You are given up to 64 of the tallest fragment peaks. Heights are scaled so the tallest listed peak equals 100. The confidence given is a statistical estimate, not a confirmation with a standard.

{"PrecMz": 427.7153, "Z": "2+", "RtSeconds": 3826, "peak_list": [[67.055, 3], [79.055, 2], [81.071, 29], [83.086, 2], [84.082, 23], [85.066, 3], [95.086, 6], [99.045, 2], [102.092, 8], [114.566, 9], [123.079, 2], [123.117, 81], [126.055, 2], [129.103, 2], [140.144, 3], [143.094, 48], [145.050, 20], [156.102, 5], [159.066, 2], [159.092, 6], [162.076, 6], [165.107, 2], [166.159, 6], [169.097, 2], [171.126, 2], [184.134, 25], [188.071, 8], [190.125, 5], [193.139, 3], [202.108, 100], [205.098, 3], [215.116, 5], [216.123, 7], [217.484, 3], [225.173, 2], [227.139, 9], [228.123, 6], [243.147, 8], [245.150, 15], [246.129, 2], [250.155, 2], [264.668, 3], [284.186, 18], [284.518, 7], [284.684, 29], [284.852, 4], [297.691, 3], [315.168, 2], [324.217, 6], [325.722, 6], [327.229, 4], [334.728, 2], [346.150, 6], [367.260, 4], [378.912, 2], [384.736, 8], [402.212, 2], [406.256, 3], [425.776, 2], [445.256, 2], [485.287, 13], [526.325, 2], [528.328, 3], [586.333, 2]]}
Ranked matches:
  KGLFGM(ox)W [low]
Observed mass: 853.416 Da
Peaks accounted for:
immonium K-NH3: 84.082
immonium W: 159.092
b2-NH3: 169.097
y1: 205.098
b5-H2O 2+: 243.147
b5-H2O: 485.287
b6-CH4SO: 586.333

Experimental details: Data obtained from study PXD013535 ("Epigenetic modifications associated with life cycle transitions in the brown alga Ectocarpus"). Source organism: Ectocarpus siliculosus. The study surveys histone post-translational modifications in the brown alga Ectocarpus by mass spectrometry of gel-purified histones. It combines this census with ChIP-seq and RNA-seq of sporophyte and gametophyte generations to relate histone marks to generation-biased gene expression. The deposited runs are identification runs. Conditions of this sample: strain: Ec32; material: histones from isolated nuclei; extract: acid-extracted histones, SDS-PAGE gel band, protease digest. Digestion of the proteins employed trypsin. Which instrument and fragmentation? Q Exactive HF-X and HCD.